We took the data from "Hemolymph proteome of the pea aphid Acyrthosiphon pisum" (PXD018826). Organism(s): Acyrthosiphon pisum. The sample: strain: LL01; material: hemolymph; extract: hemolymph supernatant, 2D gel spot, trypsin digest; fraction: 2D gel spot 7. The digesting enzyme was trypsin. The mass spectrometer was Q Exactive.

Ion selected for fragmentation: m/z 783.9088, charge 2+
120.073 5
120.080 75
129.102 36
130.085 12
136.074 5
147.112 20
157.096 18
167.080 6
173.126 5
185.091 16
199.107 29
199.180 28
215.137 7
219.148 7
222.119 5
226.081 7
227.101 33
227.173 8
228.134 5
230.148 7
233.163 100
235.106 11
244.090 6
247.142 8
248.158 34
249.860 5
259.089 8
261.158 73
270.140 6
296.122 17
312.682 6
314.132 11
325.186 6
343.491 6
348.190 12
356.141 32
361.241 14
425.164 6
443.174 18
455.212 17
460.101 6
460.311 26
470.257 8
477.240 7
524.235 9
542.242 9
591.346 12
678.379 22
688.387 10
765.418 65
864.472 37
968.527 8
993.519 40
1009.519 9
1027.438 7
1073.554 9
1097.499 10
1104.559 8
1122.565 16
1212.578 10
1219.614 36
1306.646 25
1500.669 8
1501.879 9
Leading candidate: IFSPEEVSSMVLTK
Confidence in the match: 0.99
Competing matches: none in contention
Modified residues: none
Molecular formula: C70H115N15O23S
Monoisotopic mass: 1565.8011 Da
Mass error: +1.2 ppm
Intensity explained: 79%
Cleavages seen: 12 of 13
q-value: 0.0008
Protein: Heat shock 70 kDa protein cognate 4 (A0A8R2A6W2)
Organism: Acyrthosiphon pisum
Precursor neutral mass: 1565.803 Da
Assigned peaks: 147.11: y1, 248.16: y2, 361.24: y3, 460.31: y4, 591.35: y5, 678.38: y6, 765.42: y7, 864.47: y8, 993.52: y9, 1122.57: y10, 1219.61: y11, 1306.65: y12, 261.16: b2, 348.19: b3, 129.10: y1-H2O, 130.09: y1-NH3, 230.15: y2-H2O, 1104.56: y10-H2O, 233.16: a2, 157.10: int. SP-CO, 167.08: int. SP-H2O, 185.09: int. SP, 199.11: int. PE-CO, 215.14: int. LT, 227.10: int. PE, 235.11: int. FS, 259.09: int. EE, 296.12: int. SPE-H2O, 314.13: int. SPE, 356.14: int. PEE, 443.17: int. SPEE, 455.21: int. PEEV, 542.24: int. PEEVS, 120.08: immonium F